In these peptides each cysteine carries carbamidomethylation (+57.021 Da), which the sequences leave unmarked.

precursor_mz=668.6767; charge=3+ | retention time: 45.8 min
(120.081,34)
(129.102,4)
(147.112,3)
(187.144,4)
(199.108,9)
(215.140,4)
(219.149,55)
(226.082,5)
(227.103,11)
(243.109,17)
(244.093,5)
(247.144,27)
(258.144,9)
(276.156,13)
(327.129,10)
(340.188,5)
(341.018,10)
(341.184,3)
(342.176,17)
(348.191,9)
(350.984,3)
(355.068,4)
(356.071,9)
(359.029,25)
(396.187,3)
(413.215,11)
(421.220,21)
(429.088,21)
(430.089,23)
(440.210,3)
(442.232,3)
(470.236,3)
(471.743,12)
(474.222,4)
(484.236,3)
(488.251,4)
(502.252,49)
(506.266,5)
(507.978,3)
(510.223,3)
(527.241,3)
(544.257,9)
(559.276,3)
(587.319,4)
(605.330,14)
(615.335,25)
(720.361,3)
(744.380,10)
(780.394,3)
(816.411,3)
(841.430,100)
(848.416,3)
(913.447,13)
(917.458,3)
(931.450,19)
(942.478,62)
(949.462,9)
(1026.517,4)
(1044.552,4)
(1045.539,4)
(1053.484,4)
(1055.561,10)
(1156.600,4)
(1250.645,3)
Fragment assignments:
147.112 y1
276.156 y2
502.252 y4
615.335 y5
744.380 y6
841.430 y7
421.220 y7(2+)
942.478 y8
471.743 y8(2+)
1055.561 y9
1156.600 y10
247.144 b2
348.191 b3
506.266 b5
605.330 b6
720.361 b7
848.416 b8
949.462 b9
129.102 y1-18
258.144 y2-18
484.236 y4-18
488.251 b5-18
587.319 b6-18
931.450 b9-18
219.149 a2
187.144 int TI-28
199.108 int TP
215.140 int TI
227.103 int PE
244.093 int DQ
340.188 int PEL
120.081 immonium F
Assignment: VFTSAVDQTITPELPEEK (99%)
Mods: none
Error: -0.8 ppm
Share of listed intensity explained: 70%
Cleavages seen: 14 of 17
Protein: Odontogenic ameloblast-associated protein (ODAM, A1E959)
Residues: 253-270
Taxon: Homo sapiens
Order not fixed by the main ion series: V1-F2, S4-A5, P15-E16

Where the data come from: Sample organism: Homo sapiens. How were the ions fragmented? By HCD.